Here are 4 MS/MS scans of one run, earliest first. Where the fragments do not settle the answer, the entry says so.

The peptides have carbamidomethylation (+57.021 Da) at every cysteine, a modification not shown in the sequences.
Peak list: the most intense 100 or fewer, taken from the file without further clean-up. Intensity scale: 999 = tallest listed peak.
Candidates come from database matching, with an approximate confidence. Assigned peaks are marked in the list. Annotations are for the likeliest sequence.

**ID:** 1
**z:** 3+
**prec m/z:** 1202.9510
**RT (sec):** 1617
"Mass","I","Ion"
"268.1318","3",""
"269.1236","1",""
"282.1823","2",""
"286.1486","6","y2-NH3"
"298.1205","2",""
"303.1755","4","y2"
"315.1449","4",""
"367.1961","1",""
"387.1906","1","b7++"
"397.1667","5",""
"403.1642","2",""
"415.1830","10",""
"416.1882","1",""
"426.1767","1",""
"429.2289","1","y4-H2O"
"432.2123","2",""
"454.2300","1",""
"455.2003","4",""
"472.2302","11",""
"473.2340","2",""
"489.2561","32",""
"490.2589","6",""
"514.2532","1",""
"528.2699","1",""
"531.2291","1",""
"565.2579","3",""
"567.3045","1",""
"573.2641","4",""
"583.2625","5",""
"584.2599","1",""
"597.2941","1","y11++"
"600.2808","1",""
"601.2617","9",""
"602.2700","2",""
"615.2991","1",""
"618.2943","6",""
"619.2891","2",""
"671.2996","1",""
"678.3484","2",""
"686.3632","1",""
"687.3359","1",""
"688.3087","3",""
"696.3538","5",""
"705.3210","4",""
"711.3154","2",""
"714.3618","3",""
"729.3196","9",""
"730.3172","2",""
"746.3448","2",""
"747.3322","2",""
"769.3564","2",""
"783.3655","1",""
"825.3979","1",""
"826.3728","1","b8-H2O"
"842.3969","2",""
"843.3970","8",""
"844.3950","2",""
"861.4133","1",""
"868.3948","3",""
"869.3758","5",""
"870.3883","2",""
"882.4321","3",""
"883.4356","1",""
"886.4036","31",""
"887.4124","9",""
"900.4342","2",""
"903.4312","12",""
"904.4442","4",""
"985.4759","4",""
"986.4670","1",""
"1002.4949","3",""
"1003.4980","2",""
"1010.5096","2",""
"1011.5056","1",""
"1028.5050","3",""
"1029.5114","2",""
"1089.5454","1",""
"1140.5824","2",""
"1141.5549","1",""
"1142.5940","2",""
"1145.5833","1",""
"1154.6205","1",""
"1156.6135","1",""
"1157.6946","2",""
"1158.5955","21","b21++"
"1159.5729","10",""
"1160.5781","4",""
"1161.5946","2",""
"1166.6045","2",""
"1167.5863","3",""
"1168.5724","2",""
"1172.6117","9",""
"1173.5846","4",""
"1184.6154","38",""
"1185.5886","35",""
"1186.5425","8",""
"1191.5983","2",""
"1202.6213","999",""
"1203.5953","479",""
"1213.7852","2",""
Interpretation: IERAGMDASSRQVIISSNLTWPNGLAIDYGSQR via the M+1 peak (40%)

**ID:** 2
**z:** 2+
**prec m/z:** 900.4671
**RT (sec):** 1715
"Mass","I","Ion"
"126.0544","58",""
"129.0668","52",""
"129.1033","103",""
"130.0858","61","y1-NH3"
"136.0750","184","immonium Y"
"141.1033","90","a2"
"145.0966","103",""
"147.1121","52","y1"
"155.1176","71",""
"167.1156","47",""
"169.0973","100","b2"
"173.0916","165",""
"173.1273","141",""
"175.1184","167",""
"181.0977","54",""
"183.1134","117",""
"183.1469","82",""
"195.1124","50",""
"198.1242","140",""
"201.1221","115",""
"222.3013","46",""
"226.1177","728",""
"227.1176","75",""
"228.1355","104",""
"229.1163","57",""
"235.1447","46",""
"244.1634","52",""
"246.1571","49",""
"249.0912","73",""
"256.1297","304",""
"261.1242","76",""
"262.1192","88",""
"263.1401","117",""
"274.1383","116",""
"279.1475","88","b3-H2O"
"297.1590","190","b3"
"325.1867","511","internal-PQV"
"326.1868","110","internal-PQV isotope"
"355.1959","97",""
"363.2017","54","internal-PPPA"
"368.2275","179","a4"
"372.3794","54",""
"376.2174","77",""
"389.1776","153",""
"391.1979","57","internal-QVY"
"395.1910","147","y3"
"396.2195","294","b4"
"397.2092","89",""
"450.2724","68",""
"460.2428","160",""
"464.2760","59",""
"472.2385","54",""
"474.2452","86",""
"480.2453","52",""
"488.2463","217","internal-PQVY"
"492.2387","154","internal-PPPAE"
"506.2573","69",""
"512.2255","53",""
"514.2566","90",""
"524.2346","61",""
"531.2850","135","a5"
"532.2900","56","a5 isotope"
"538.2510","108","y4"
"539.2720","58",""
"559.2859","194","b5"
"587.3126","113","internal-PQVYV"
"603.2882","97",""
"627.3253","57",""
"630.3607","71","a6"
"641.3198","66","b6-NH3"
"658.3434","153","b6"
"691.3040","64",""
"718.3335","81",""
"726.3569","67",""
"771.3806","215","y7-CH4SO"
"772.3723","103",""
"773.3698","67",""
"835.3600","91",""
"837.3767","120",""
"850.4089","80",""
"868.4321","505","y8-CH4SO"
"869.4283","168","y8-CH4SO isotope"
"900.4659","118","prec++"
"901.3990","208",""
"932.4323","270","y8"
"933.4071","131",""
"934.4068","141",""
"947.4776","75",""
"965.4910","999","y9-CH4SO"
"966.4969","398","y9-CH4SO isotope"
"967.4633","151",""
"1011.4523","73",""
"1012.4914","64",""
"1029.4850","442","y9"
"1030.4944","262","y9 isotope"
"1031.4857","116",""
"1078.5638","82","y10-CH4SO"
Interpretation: APQVYVLPPPAEE[Methyl]M[Oxidation]TK (45%); else APQVYVLPPPAE[Methyl]EM[Oxidation]TK (40%)
Too few site-determining ions to place the modification firmly.

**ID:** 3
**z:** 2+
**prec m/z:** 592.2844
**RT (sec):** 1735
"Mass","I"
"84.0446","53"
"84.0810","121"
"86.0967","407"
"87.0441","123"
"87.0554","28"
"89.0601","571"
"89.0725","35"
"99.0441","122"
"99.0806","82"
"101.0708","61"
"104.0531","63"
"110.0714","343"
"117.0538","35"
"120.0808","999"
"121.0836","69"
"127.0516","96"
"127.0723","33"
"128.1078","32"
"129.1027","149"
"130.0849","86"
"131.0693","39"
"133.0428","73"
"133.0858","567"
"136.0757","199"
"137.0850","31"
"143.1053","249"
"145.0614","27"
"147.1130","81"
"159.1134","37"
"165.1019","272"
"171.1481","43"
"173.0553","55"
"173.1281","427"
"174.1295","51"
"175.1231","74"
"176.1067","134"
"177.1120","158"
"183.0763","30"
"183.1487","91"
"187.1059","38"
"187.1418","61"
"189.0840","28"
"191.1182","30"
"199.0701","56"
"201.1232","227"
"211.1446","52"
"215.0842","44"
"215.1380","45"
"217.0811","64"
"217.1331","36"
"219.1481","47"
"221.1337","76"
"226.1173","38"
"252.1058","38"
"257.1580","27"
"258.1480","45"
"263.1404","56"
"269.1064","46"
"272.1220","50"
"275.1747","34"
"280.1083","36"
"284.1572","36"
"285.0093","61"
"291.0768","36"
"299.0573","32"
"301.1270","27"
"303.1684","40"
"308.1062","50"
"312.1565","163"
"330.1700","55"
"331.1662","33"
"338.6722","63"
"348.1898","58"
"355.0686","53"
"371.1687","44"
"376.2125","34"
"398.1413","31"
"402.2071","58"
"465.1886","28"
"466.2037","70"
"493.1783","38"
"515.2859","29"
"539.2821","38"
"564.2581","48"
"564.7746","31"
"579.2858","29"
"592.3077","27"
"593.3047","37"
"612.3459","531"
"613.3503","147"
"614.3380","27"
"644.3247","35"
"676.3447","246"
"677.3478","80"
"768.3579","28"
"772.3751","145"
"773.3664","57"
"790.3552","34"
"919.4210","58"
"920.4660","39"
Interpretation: unassigned

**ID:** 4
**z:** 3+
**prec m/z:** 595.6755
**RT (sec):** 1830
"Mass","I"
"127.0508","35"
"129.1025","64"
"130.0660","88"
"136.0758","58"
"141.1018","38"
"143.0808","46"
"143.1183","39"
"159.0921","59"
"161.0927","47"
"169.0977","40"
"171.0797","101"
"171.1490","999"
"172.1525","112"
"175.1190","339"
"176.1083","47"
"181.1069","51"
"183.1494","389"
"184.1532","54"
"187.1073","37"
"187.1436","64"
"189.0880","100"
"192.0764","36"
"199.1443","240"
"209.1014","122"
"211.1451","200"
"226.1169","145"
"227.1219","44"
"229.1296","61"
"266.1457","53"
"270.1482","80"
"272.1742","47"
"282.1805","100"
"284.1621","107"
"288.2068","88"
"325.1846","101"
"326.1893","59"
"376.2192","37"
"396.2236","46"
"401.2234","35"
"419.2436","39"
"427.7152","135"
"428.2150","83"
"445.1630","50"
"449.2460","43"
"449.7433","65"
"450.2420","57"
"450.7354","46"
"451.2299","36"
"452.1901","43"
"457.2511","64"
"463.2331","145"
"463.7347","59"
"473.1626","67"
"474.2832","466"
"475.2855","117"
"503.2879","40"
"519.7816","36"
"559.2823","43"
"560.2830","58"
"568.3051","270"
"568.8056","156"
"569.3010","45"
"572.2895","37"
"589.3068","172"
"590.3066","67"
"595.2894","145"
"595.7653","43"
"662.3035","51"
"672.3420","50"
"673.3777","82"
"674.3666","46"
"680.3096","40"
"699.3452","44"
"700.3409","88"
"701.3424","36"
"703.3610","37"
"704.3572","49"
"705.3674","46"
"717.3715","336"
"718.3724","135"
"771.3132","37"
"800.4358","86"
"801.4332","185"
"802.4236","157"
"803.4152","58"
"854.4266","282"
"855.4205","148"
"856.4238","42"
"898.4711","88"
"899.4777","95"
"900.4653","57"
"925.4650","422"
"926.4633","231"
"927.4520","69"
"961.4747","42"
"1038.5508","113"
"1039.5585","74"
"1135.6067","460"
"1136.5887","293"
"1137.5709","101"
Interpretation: none found

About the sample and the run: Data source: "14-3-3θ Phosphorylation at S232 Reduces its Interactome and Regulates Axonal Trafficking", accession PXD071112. Organism: Mus musculus. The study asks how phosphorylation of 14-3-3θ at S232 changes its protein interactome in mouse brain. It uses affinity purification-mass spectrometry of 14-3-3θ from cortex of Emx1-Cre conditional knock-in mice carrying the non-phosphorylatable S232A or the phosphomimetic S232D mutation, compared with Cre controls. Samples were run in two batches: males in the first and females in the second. Sample details: material: cerebral cortex; genotype: 14-3-3θ S232A knock-in; sex: male; time: 3 months of age; extract: anti-14-3-3θ immunoprecipitation. The proteins underwent trypsin digestion. Fragmentation: HCD; instrument: LTQ Orbitrap Velos.